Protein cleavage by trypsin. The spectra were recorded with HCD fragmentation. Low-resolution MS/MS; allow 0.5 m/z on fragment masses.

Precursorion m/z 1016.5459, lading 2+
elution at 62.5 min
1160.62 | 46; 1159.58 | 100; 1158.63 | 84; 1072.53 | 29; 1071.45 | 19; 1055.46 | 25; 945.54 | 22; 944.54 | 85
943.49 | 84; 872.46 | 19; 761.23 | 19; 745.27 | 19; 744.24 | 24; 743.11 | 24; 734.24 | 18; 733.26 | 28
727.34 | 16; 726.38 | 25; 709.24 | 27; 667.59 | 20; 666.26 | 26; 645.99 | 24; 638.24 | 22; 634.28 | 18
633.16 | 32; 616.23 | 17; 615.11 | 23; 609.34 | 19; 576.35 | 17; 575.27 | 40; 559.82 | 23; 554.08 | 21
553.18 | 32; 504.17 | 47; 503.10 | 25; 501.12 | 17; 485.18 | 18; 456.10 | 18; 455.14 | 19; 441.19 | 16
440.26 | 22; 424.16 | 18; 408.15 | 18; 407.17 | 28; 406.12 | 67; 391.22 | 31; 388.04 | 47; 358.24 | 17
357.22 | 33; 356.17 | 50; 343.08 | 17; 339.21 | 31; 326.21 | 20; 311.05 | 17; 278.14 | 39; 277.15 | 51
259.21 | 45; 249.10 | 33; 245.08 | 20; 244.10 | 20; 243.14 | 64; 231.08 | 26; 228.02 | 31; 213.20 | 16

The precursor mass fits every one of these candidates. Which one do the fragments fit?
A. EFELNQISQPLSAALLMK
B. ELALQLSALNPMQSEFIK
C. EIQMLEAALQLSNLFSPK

Answer: A
Matched b and y ions by option: 13 for A, 2 for B and 6 for C.

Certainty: secure, 99%
Matched peaks: a2+ = 249.10 | b2+ = 277.15 | y2+ = 278.14 | b3-H2O+ = 388.04 | y3+ = 391.22 | b3+ = 406.12 | b4-H2O+ = 501.12 | y4+ = 504.17 | y5+ = 575.27 | y5+ 13C = 576.35 | b5+ = 633.16 | b5+ 13C = 634.28 | a6+ or y7+ = 733.26 | b6+ = 761.23 | y9+ = 943.49 | b9-H2O+ or y10+ = 1071.45 | b9-NH3+ = 1072.53 | y11+ = 1158.63